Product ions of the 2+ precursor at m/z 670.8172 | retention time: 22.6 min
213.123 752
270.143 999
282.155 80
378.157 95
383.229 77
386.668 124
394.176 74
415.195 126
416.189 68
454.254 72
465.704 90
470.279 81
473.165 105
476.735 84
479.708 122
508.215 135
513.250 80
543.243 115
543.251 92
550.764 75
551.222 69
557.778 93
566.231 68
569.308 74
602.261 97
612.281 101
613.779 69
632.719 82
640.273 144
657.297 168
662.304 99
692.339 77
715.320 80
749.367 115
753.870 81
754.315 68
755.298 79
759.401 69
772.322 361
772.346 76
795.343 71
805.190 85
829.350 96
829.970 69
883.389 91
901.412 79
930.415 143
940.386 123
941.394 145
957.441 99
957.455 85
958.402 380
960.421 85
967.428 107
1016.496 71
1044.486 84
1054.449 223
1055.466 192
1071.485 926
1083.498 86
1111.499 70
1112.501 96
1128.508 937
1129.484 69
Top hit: NGKDQNDWIGPP
Est. probability: 0.99
Elemental formula: C58H85N17O20; Calculated monoisotopic mass: 1339.6157 Da; Mass error: +3.1 ppm; Matched intensity: 62%; Bond coverage: 7 of 11; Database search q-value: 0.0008; Residues the ladder does not order: N1-D4
Annotated peaks:
213.123 752 y2
270.143 999 y3
282.155 80 b3-H2O
378.157 95 unassigned
383.229 77 y4
386.668 124 b7 2+
394.176 74 unassigned
415.195 126 b4
416.189 68 unassigned
454.254 72 unassigned
465.704 90 unassigned
470.279 81 unassigned
473.165 105 int. DQND
476.735 84 unassigned
479.708 122 b8 2+
508.215 135 unassigned
513.250 80 unassigned
543.243 115 unassigned
543.251 92 b5
550.764 75 unassigned
551.222 69 unassigned
557.778 93 unassigned
566.231 68 unassigned
569.308 74 y5
602.261 97 unassigned
612.281 101 unassigned
613.779 69 unassigned
632.719 82 unassigned
640.273 144 b6-NH3
657.297 168 b6
662.304 99 prec-NH3 2+
692.339 77 unassigned
715.320 80 unassigned
749.367 115 unassigned
753.870 81 unassigned
754.315 68 b7-H2O
755.298 79 b7-NH3
759.401 69 unassigned
772.322 361 b7
772.346 76 unassigned
795.343 71 unassigned
805.190 85 unassigned
829.350 96 unassigned
829.970 69 unassigned
883.389 91 unassigned
901.412 79 unassigned
930.415 143 unassigned
940.386 123 b8-H2O
941.394 145 b8-H2O isotope
957.441 99 unassigned
957.455 85 unassigned
958.402 380 b8
960.421 85 unassigned
967.428 107 unassigned
1016.496 71 unassigned
1044.486 84 unassigned
1054.449 223 b9-NH3
1055.466 192 unassigned
1071.485 926 b9
1083.498 86 unassigned
1111.499 70 unassigned
1112.501 96 unassigned
1128.508 937 b10
1129.484 69 unassigned

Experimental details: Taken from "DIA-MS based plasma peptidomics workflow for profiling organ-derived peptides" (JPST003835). Source species: Mus musculus. Sample details: material: pancreas; extract: endogenous peptide extract. No protease was used to prepare these peptides. Instrument for these spectra: timsTOF HT.